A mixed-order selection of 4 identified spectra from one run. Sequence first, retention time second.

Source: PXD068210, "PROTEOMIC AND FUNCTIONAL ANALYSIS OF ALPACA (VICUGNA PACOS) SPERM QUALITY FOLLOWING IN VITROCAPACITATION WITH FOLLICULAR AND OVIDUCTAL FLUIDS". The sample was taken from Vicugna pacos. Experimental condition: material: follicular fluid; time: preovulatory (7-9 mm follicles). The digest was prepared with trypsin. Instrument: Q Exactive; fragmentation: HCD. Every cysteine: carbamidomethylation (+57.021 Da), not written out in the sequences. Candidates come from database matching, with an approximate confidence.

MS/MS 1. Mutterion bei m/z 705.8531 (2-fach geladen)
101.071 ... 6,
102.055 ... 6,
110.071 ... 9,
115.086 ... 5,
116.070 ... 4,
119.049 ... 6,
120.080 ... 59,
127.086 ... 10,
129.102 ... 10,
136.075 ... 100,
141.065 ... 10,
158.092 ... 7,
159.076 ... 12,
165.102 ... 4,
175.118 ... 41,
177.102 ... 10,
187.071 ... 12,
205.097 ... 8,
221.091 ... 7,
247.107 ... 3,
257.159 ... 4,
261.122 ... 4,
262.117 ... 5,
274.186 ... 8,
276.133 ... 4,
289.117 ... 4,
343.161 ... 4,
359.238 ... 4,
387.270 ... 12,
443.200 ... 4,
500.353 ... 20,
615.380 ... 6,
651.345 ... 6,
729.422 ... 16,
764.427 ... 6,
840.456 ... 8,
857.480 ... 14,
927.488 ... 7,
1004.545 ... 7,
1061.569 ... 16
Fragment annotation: immonium Q = 101.071; immonium E = 102.055; immonium F = 120.080; immonium Y = 136.075; y1-NH3+ = 158.092; a2+ = 159.076; y1+ = 175.118; int(GF-CO) = 177.102; b2+ = 187.071; int(GF) = 205.097; int(YG) = 221.091; y2-NH3+ = 257.159; y2+ = 274.186; int(FQ) = 276.133; int(NDI) = 343.161; y3+ = 387.270; y4+ = 500.353; y5+ = 615.380; y6+ = 729.422; y7-NH3+ = 840.456; y7+ = 857.480; y8+ = 1004.545; y9+ = 1061.569
What it could be: {"GEYGFQNDILVR": "99%"}
RT: 53.6 min

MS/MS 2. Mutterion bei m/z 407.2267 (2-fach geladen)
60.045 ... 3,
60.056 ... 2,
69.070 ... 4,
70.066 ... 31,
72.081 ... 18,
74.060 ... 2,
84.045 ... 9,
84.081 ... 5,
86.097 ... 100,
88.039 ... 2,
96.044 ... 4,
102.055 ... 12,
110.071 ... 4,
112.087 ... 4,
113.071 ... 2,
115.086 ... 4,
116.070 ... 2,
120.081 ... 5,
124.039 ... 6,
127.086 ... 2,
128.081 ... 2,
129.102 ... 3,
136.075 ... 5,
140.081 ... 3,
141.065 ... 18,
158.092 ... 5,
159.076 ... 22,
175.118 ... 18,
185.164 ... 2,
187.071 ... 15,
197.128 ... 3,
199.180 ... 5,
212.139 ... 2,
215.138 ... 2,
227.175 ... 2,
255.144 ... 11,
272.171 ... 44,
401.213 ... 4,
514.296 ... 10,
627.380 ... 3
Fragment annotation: immonium P = 70.066; immonium E-H2O = 84.045; immonium L/I = 86.097; immonium E = 102.055; immonium R-NH3 = 112.087; y1-NH3+ = 158.092; a2+ = 159.076; y1+ = 175.118; b2+ = 187.071; int(IL-CO) = 199.180; int(IL) = 227.175; y2-NH3+ = 255.144; y2+ = 272.171; y3+ = 401.213; y4+ = 514.296; y5+ = 627.380
What it could be: {"GEILEPR": "98%"}
RT: 21.2 min

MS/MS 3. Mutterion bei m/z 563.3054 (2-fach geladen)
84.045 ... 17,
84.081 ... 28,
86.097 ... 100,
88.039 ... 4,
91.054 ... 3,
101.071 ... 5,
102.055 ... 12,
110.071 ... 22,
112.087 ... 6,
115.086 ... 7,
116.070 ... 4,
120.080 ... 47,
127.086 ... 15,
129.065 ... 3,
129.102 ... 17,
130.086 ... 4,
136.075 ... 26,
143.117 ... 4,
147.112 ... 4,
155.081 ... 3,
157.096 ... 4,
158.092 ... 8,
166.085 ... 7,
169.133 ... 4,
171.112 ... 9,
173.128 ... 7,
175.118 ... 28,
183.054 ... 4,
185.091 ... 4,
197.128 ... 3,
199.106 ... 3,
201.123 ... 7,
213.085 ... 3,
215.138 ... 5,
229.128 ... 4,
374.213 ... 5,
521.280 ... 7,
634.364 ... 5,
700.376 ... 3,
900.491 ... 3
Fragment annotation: immonium L/I = 86.097; int(GA-CO) = 101.071; immonium R-NH3 = 112.087; immonium F = 120.080; int(GA) = 129.065; a2+ = 143.117; y1-NH3+ = 158.092; b2+ = 171.112; y1+ = 175.118; y2-NH3+ = 229.128; y4+ = 374.213; y5+ = 521.280; y6+ = 634.364
What it could be: {"IGSSFLFGAAR": "99%"}
RT: 49.1 min

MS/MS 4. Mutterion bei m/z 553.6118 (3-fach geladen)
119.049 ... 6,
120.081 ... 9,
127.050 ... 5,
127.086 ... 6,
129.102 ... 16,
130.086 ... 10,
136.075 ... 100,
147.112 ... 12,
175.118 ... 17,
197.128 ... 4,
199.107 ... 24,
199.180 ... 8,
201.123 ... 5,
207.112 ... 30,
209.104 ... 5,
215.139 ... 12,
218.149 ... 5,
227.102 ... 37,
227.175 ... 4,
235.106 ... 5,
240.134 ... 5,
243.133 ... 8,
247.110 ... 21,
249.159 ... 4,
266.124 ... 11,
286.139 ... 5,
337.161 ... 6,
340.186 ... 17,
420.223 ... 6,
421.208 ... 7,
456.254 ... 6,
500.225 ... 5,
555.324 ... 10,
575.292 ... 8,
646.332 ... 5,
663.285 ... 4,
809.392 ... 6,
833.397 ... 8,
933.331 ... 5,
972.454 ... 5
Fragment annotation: y1-H2O+ = 129.102; y1-NH3+ = 130.086; immonium Y = 136.075; y1+ = 147.112; a2+ = 207.112; b2+ = 235.106; int(AHQ) = 337.161; int(PEL) = 340.186; y3-H2O+ = 420.223; y3-NH3+ = 421.208; int(YAHQ) = 500.225; y4+ = 575.292; y5+ = 646.332; y6+ = 809.392; y7+ = 972.454
What it could be: {"YAPELLYYAHQYK": "99%"}
RT: 44.1 min